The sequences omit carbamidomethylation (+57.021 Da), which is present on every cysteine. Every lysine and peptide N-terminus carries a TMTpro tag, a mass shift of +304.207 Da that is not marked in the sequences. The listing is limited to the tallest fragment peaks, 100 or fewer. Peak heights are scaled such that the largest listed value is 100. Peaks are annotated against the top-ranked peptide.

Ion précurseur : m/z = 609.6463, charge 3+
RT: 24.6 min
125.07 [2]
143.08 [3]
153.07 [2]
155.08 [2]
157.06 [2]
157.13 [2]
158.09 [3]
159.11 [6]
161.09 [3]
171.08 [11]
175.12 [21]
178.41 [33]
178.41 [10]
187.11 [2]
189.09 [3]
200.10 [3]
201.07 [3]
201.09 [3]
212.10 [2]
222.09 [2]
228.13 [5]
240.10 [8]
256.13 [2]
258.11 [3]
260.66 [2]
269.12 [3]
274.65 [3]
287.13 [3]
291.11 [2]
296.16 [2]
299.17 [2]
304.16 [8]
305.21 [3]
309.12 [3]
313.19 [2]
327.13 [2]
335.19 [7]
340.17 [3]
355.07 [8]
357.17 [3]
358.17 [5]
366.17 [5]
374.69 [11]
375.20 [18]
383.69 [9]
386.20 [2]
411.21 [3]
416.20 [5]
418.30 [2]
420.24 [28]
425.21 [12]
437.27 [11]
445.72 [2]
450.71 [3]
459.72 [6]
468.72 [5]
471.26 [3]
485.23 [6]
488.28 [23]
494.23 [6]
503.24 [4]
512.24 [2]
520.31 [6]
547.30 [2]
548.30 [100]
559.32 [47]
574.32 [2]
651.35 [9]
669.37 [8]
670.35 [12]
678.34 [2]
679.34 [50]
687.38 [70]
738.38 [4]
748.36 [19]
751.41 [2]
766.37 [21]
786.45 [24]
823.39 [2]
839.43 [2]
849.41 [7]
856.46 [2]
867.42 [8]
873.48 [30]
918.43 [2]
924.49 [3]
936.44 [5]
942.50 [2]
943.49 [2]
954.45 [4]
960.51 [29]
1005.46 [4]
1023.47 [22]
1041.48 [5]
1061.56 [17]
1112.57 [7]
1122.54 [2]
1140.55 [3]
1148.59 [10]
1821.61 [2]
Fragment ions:
158.09  y1-NH3
159.11  int SV-CO
161.09  int ST-CO
171.08  int ST-H2O
175.12  y1
187.11  int SV
189.09  int ST
200.10  int QA
201.09  int AE
228.13  int VQ
287.13  y2-NH3
299.17  int VQA
304.16  y2
305.21  cleaved tag
313.19  int QAL
335.19  y6-H2O^2
358.17  y3-NH3
375.20  y3
386.20  int SVQA
420.24  b1
471.26  y4-NH3
488.28  y4
520.31  a2
548.30  b2
559.32  y5
651.35  a3
669.37  y6-H2O
670.35  y6-NH3
679.34  b3
687.38  y6
738.38  a4
748.36  b4-H2O
766.37  b4
786.45  y7
839.43  a5
849.41  b5-H2O
856.46  y8-NH3
867.42  b5
873.48  y8
936.44  b6-H2O
942.50  y9-H2O
943.49  y9-H2O+i
954.45  b6
960.51  y9
1023.47  b7-H2O
1041.48  b7
1061.56  y10
1122.54  b8-H2O
1140.55  b8
1148.59  y11
Proposed sequence: DQMSTSSVQALAER [0.99]
Precursor mass error: +0.3 ppm
Protein match: Syntaxin-6 (STX6, O43752)
Position in protein: 104-117
Taxon: Homo sapiens
Measured neutral mass: 1825.917 Da
Order not fixed by the main ion series: none

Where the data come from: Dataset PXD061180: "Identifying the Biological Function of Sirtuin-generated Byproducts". The sample material stems from Homo sapiens. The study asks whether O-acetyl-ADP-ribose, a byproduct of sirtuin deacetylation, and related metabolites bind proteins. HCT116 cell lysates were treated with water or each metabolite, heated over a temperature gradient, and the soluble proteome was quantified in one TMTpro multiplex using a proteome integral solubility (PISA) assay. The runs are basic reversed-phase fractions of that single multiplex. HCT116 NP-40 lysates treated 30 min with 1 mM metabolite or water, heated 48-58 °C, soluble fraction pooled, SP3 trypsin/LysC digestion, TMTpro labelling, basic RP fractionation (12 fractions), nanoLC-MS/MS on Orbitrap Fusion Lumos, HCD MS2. Sample details: strain: HCT116; material: cell lysate; extract: soluble fraction after 48-58 °C heat gradient; multiplexed treatments: water control, O-acetyl-ADP-ribose, ADP-ribose, nicotinamide, NAD, AMP (1 mM each). The peptides come from proteins digested with trypsin. Mass spectrometer Orbitrap Fusion Lumos, fragmentation HCD.